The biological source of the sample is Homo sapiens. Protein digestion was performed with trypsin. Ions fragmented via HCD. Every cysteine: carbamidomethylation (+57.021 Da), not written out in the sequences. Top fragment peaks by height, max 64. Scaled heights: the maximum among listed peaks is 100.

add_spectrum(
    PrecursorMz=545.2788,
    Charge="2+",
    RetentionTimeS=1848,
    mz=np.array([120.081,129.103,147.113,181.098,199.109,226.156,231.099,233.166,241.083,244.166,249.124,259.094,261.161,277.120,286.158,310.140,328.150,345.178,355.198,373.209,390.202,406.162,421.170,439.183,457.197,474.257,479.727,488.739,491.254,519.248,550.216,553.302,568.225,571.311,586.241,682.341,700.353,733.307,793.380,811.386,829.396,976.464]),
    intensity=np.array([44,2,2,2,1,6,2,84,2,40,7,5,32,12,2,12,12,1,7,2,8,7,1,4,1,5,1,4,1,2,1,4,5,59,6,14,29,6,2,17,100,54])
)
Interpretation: IFQ(+0.98)EPTEPK, probability 0.99
Formula: C50H76N10O17
Intensity explained: 96%
Taxon: Homo sapiens
Observed mass: 1088.543 Da
Residues whose order the peaks leave open: none
Matched peaks: 120.081 (imm(F)), 129.103 (y1-H2O), 147.113 (y1), 181.098 (internal PT-H2O), 199.109 (internal PT), 226.156 (y2-H2O), 231.099 (internal TE), 233.166 (a2), 241.083 (internal Q(+0.98)E-H2O), 244.166 (y2), 249.124 (internal FQ(+0.98)-CO), 259.094 (internal Q(+0.98)E), 261.161 (b2), 277.120 (internal FQ(+0.98)), 286.158 (y5^2), 310.140 (internal EPT-H2O), 328.150 (internal EPT), 355.198 (y3-H2O), 373.209 (y3), 390.202 (b3), 406.162 (internal FQ(+0.98)E), 457.197 (internal Q(+0.98)EPT), 474.257 (y4), 479.727 (y8-H2O^2), 488.739 (y8^2), 491.254 (a4), 519.248 (b4), 553.302 (y5-H2O), 571.311 (y5), 682.341 (y6-H2O), 700.353 (y6), 811.386 (y7-H2O), 829.396 (y7), 976.464 (y8)